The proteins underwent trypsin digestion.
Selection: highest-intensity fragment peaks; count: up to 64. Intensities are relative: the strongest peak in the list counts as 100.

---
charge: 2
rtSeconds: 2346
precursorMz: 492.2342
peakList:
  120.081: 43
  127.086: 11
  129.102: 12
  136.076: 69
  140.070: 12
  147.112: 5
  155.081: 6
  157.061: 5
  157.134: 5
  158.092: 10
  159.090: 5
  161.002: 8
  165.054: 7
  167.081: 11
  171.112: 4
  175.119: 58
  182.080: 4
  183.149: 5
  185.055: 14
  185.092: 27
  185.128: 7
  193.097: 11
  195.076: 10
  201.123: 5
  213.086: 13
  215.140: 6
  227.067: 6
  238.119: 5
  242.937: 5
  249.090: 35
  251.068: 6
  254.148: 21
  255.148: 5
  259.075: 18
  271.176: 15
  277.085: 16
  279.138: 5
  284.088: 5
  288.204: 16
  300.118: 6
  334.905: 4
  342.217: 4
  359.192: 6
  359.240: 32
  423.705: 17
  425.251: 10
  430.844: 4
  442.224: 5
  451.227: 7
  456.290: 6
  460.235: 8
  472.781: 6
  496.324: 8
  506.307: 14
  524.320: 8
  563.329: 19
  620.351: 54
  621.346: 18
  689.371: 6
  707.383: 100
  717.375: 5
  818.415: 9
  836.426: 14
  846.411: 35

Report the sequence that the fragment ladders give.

Precursor m/z 492.2342, charge 2+, neutral mass 982.454 Da.

y ladder (C-terminus first), start = water + proton (19.018):
y1 175.119: +156.101 = R
y2 288.204: +113.085 = L/I
y3 359.240: +71.036 = A
y4 506.307: +147.067 = F
y5 563.329: +57.022 = G
y6 620.351: +57.022 = G
y7 707.383: +87.032 = S
y8 836.426: +129.043 = E
Subtracting the last y ion from MH+: 147.04 = M(+15.99)

The spectrum is assigned to M[Oxidation]ESGGFALR, calculated mass 982.454 Da. The steps do not tell L from I, so the letters chosen there are not shown by the ladders.

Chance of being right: 0.99
Assigned peaks:
175.12  y1
288.20  y2
359.24  y3
506.31  y4
563.33  y5
620.35  y6
707.38  y7
836.43  y8
277.09  b2
158.09  y1-NH3
271.18  y2-NH3
342.22  y3-NH3
689.37  y7-H2O
818.42  y8-H2O
213.09  b2-CH4SO
259.08  b2-H2O
300.12  b3-CH4SO
249.09  a2
460.24  p-CH4SO^2+
157.13  AL-CO internal
185.13  AL internal
120.08  imm. F